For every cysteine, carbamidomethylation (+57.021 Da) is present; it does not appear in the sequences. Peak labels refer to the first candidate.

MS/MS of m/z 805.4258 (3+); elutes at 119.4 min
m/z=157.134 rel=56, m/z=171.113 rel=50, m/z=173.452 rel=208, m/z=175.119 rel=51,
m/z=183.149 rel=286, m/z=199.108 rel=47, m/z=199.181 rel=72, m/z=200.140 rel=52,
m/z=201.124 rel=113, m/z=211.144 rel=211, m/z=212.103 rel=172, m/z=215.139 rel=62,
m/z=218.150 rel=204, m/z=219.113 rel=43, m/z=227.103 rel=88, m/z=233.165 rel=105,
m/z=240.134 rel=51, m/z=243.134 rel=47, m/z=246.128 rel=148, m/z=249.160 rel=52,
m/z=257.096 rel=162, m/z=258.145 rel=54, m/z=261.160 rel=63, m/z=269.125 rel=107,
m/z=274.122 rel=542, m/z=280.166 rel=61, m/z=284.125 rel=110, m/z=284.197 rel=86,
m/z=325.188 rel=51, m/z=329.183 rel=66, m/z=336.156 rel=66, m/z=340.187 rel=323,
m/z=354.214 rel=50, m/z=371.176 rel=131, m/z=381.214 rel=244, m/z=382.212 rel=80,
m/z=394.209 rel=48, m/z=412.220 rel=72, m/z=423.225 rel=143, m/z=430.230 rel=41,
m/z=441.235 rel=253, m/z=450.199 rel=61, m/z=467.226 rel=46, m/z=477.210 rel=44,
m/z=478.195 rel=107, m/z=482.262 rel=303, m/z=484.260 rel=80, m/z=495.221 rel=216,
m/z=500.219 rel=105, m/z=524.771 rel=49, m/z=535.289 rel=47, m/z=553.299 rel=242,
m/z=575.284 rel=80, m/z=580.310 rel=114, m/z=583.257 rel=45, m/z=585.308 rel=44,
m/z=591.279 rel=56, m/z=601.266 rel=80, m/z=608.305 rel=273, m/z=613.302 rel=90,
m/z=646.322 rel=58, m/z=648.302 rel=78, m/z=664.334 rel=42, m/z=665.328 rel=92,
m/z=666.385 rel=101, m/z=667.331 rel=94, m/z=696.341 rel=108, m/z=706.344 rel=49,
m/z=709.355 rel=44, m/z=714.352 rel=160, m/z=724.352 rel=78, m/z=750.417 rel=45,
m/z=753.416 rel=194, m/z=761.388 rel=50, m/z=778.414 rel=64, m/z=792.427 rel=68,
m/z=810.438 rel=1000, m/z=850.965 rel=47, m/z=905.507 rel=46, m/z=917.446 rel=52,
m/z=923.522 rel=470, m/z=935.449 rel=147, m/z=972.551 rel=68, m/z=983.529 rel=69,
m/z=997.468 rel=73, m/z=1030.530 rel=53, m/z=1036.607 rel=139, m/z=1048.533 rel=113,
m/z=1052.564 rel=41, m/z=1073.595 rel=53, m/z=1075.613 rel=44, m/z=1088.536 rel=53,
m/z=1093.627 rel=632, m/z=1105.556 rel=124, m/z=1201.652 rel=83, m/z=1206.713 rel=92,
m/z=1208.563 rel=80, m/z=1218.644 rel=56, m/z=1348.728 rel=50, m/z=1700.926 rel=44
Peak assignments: 171.113 (int. IG), 183.149 (int. PI-28), 199.108 (int. TP), 200.140 (y_2-18), 201.124 (y_2-17), 211.144 (int. PI), 212.103 (int. PN), 215.139 (int. IE-28), 218.150 (y_2), 227.103 (int. PE), 240.134 (int. IGS-18), 243.134 (int. IE), 246.128 (a_2), 258.145 (int. IGS), 269.125 (int. GPN), 274.122 (b_2), 284.125 (int. PEG), 284.197 (int. IGL), 325.188 (int. PNI), 329.183 (int. GSLA), 336.156 (int. ATY), 340.187 (int. PIE), 371.176 (b_3), 381.214 (y_3), 382.212 (int. GPNI), 441.235 (int. PIET), 482.262 (y_4), 484.260 (b_4), 495.221 (int. PEGPN), 500.219 (int. CPIE), 535.289 (y_5-18), 553.299 (y_5), 585.308 (a_5), 608.305 (int. PEGPNI), 613.302 (b_5), 666.385 (y_6), 667.331 (int. PIETPE), 696.341 (b_6-18), 714.352 (b_6), 753.416 (y_7), 792.427 (y_8-18), 810.438 (y_8), 850.965 (y_17^2+), 905.507 (y_9-18), 923.522 (y_9), 997.468 (b_9), 1036.607 (y_10), 1075.613 (y_11-18), 1093.627 (y_11), 1206.713 (y_12), 1208.563 (b_11), 1700.926 (y_17)
Candidate: ICPIETPEGPNIGLIGSLATYAK, probability 99%
Mods: only the fixed ones; Formula: C108H176N26O34S; Bond coverage: 17 of 22; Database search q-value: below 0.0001; Source protein: DNA-directed RNA polymerase subunit beta (rpoB, Q8RHI6); Species: Fusobacterium nucleatum

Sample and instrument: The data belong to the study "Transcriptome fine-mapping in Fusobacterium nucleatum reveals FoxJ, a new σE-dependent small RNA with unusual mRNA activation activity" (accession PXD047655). The analysed material came from Fusobacterium nucleatum subsp. nucleatum ATCC 23726. Sample details: strain: ATCC 23726; material: cells; genome: NZ_CP028109.1. Digestion of the proteins employed trypsin. The spectra come from Orbitrap Fusion, and fragmentation was by HCD.